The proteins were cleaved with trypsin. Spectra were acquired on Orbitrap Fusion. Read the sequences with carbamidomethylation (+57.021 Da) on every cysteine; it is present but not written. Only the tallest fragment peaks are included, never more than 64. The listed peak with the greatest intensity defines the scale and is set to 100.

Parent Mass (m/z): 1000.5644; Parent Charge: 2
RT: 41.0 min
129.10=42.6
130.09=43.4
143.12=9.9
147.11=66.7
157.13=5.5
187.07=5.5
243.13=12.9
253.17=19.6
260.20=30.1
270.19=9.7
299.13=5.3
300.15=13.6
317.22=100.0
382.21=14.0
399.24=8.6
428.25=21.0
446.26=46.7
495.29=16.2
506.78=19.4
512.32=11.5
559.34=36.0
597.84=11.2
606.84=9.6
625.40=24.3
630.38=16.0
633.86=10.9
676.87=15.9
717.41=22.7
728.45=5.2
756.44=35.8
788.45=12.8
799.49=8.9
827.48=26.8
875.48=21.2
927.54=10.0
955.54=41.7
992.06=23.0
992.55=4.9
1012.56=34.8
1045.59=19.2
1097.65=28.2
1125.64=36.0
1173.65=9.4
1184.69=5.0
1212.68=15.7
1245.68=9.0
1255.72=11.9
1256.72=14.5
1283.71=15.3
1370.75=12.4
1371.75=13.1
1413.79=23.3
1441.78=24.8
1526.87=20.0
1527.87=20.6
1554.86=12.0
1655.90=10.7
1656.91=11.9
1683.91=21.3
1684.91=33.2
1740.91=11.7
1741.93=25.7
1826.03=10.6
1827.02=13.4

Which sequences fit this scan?
- LRELLMAQGLSASALEGLK - near certain

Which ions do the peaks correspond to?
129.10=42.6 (y(1)-H2O)
130.09=43.4 (y(1)-NH3)
143.12=9.9 (unassigned)
147.11=66.7 (y(1))
157.13=5.5 (unassigned)
187.07=5.5 (int. EG)
243.13=12.9 (int. EL)
253.17=19.6 (b(2)-NH3)
260.20=30.1 (y(2))
270.19=9.7 (b(2))
299.13=5.3 (unassigned)
300.15=13.6 (int. LEG)
317.22=100.0 (y(3))
382.21=14.0 (b(3)-NH3)
399.24=8.6 (b(3))
428.25=21.0 (y(4)-H2O)
446.26=46.7 (y(4))
495.29=16.2 (b(4)-NH3)
506.78=19.4 (b(9)++)
512.32=11.5 (b(4))
559.34=36.0 (y(5))
597.84=11.2 (b(11)-H2O++)
606.84=9.6 (b(11)++)
625.40=24.3 (b(5))
630.38=16.0 (y(6))
633.86=10.9 (unassigned)
676.87=15.9 (b(13)-H2O++)
717.41=22.7 (y(7))
728.45=5.2 (a(6))
756.44=35.8 (b(6))
788.45=12.8 (y(8))
799.49=8.9 (a(7))
827.48=26.8 (b(7))
875.48=21.2 (y(9))
927.54=10.0 (a(8))
955.54=41.7 (b(8))
992.06=23.0 (precursor-NH3++)
992.55=4.9 (unassigned)
1012.56=34.8 (b(9))
1045.59=19.2 (y(11))
1097.65=28.2 (a(10))
1125.64=36.0 (b(10))
1173.65=9.4 (y(12))
1184.69=5.0 (a(11))
1212.68=15.7 (b(11))
1245.68=9.0 (unassigned)
1255.72=11.9 (a(12))
1256.72=14.5 (a(12) isotope)
1283.71=15.3 (b(12))
1370.75=12.4 (b(13))
1371.75=13.1 (b(13) isotope)
1413.79=23.3 (a(14))
1441.78=24.8 (b(14))
1526.87=20.0 (a(15))
1527.87=20.6 (a(15) isotope)
1554.86=12.0 (b(15))
1655.90=10.7 (a(16))
1656.91=11.9 (a(16) isotope)
1683.91=21.3 (b(16))
1684.91=33.2 (b(16) isotope)
1740.91=11.7 (b(17))
1741.93=25.7 (unassigned)
1826.03=10.6 (unassigned)
1827.02=13.4 (unassigned)